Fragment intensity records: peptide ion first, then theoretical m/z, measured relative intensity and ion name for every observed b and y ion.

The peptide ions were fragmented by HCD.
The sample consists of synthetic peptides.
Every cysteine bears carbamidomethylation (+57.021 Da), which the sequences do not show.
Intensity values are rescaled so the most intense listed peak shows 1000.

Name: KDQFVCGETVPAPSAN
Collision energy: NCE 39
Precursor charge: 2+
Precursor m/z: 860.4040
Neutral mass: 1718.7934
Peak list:
133.061=230 y(1)
204.098=200 y(2)
244.129=80 b(2)
291.130=140 y(3)
372.188=50 b(3)
388.183=1000 y(4)
459.220=90 y(5)
519.256=60 b(4)
556.273=160 y(6)
618.325=120 b(5)
655.341=10 y(7)
778.355=40 b(6)
835.377=20 b(7)
964.419=50 b(8)
1065.467=40 b(9)
1164.535=30 b(10)
//

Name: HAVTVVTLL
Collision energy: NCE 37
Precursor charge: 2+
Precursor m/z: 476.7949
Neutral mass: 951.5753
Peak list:
132.102=260 y(1)
209.103=710 b(2)
245.186=220 y(2)
308.172=470 b(3)
354.706=80 b(7)²⁺
409.219=530 b(4)
508.288=1000 b(5)
607.356=330 b(6)
708.404=100 b(7)
//

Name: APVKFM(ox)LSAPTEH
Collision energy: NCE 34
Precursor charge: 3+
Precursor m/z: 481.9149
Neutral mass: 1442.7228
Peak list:
156.077=1000 y(1)
169.097=180 b(2)
242.114=320 y(4)²⁺
268.166=20 b(3)
277.632=20 y(5)²⁺
285.119=230 y(2)
345.686=60 b(6)²⁺
386.167=170 y(3)
402.228=20 b(7)²⁺
445.744=50 b(8)²⁺
451.208=30 y(8)²⁺
483.220=920 y(4)
543.329=20 b(5)
554.257=280 y(5)
588.790=180 y(10)²⁺
638.324=130 y(11)²⁺
641.289=270 y(6)
686.850=50 y(12)²⁺
690.364=70 b(6)
754.373=110 y(7)
803.448=20 b(7)
890.480=50 b(8)
901.408=40 y(8)
1048.477=70 y(9)
1176.572=10 y(10)
//

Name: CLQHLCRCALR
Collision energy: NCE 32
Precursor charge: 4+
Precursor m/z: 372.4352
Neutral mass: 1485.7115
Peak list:
175.119=330 y(1)
274.122=50 b(2)
288.203=80 y(2)
338.190=90 y(5)²⁺
359.240=80 y(3)
362.520=280 y(8)³⁺
402.181=30 b(3)
418.205=650 y(6)²⁺
442.901=10 y(10)³⁺
474.747=1000 y(7)²⁺
519.271=130 y(4)
539.240=10 b(4)
543.276=570 y(8)²⁺
607.306=190 y(9)²⁺
//

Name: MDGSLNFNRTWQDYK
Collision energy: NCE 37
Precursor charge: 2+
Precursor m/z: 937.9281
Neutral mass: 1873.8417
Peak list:
147.113=580 y(1)
247.075=320 b(2)
304.096=230 b(3)
310.176=1000 y(2)
391.128=170 b(4)
425.203=260 y(3)
504.212=30 b(5)
553.262=90 y(4)
686.326=70 y(10)²⁺
739.341=100 y(5)
814.894=110 y(13)²⁺
840.389=40 y(6)
996.490=70 y(7)
1035.468=90 b(9)
1110.533=140 y(8)
1136.515=80 b(10)
1257.601=120 y(9)
1322.595=70 b(11)
1371.644=170 y(10)
1484.728=40 y(11)
1565.680=230 b(13)
//

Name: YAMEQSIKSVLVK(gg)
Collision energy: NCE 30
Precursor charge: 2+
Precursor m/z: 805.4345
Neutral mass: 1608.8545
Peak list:
235.108=160 b(2)
261.156=1000 y(1)
360.224=380 y(2)
366.148=50 b(3)
473.308=110 y(3)
495.191=70 b(4)
569.284=290 b(10)²⁺
623.249=50 b(5)
710.281=40 b(6)
900.588=60 y(7)
987.620=150 y(8)
1038.492=60 b(9)
1137.561=90 b(10)
1244.721=90 y(10)
1250.645=160 b(11)
1349.713=130 b(12)
//

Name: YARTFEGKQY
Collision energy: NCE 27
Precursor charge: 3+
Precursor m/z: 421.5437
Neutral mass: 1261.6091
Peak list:
182.081=173 y(1)
235.108=49 b(2)
246.632=25 b(4)²⁺
310.140=123 y(2)
320.166=25 b(5)²⁺
384.687=37 b(6)²⁺
391.209=37 b(3)
438.235=37 y(3)
477.246=37 b(8)²⁺
492.257=86 b(4)
495.256=235 y(4)
514.762=210 y(8)²⁺
541.275=259 b(9)²⁺
550.280=1000 y(9)²⁺
624.299=99 y(5)
639.325=148 b(5)
768.367=37 b(6)
825.389=37 b(7)
953.484=37 b(8)
//

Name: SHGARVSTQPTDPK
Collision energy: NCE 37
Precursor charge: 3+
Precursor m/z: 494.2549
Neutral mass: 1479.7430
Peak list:
147.113=210 y(1)
225.098=400 b(2)
244.166=1000 y(2)
282.120=30 b(3)
348.183=10 b(7)²⁺
398.707=30 b(8)²⁺
462.736=120 b(9)²⁺
509.258=30 b(5)
557.293=40 y(5)
608.326=10 b(6)
619.300=20 b(12)²⁺
628.833=40 y(12)²⁺
695.358=20 b(7)
796.406=60 b(8)
924.465=230 b(9)
//

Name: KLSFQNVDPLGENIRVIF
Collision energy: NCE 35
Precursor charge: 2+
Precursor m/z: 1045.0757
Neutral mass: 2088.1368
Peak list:
242.186=50 b(2)
329.218=50 b(3)
476.287=40 b(4)
534.340=50 y(4)
604.345=50 b(5)
647.424=30 y(5)
718.388=40 b(6)
761.467=90 y(6)
817.457=70 b(7)
856.460=50 b(15)²⁺
890.509=30 y(7)
905.994=30 b(16)²⁺
932.484=230 b(8)
947.531=130 y(8)
962.536=50 b(17)²⁺
1060.615=30 y(9)
1142.620=20 b(10)
1157.668=1000 y(10)
1272.695=160 y(11)
1371.763=40 y(12)
1485.806=20 y(13)
//

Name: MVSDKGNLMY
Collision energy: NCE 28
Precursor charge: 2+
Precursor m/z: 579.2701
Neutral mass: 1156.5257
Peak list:
182.081=480 y(1)
231.116=370 b(2)
313.122=210 y(2)
318.148=30 b(3)
366.671=20 b(7)²⁺
423.213=110 b(8)²⁺
433.175=20 b(4)
488.733=20 b(9)²⁺
561.270=30 b(5)
618.292=10 b(6)
725.365=50 y(6)
732.334=170 b(7)
840.392=50 y(7)
845.419=880 b(8)
927.424=1000 y(8)
976.459=230 b(9)
1026.492=170 y(9)
//

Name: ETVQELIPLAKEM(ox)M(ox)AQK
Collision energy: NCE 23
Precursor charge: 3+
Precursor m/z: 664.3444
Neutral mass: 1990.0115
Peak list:
231.098=62 b(2)
330.166=21 b(3)
458.225=42 b(4)
587.267=42 b(5)
589.799=1000 y(10)²⁺
646.341=521 y(11)²⁺
702.883=583 y(12)²⁺
767.404=854 y(13)²⁺
813.435=42 b(7)
823.412=167 b(14)²⁺
831.434=562 y(14)²⁺
880.968=229 y(15)²⁺
1178.591=62 y(10)
//

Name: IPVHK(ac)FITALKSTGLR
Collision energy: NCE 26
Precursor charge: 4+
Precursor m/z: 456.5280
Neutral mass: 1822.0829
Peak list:
331.203=10 y(6)²⁺
382.726=20 b(6)²⁺
387.745=10 y(7)²⁺
423.264=30 y(8)²⁺
446.272=30 y(4)
459.947=10 b(12)³⁺
473.788=150 y(9)²⁺
505.300=160 y(13)³⁺
530.330=60 y(10)²⁺
533.304=160 y(5)
538.323=120 y(14)³⁺
570.674=1000 y(15)³⁺
603.864=40 y(11)²⁺
661.399=80 y(6)
688.917=80 y(12)²⁺
689.416=50 b(12)²⁺
757.446=120 y(13)²⁺
764.445=50 b(6)
774.483=10 y(7)
845.520=20 y(8)
946.568=10 y(9)
1049.614=40 b(9)
1206.720=10 y(11)
//

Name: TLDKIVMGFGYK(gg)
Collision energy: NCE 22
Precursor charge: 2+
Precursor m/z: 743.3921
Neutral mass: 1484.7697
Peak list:
215.139=70 b(2)
261.156=870 y(1)
330.166=120 b(3)
424.219=270 y(2)
458.261=80 b(4)
481.241=800 y(3)
571.345=310 b(5)
628.309=220 y(4)
636.326=320 y(10)²⁺
670.413=870 b(6)
685.330=1000 y(5)
801.454=740 b(7)
816.371=880 y(6)
858.475=160 b(8)
915.439=330 y(7)
1005.544=780 b(9)
1028.523=230 y(8)
1062.565=170 b(10)
1225.629=590 b(11)
1271.645=190 y(10)
//

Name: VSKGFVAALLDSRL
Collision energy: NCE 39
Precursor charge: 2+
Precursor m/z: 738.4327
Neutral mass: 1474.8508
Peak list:
132.102=20 y(1)
187.108=50 b(2)
288.203=30 y(2)
315.203=20 b(3)
372.224=110 b(4)
375.235=1000 y(3)
490.262=100 y(4)
519.293=60 b(5)
603.346=110 y(5)
618.361=20 b(6)
645.382=30 y(12)²⁺
716.430=110 y(6)
787.467=230 y(7)
858.504=490 y(8)
957.573=310 y(9)
1104.641=140 y(10)
1161.663=460 y(11)
1289.758=30 y(12)
1376.790=20 y(13)
//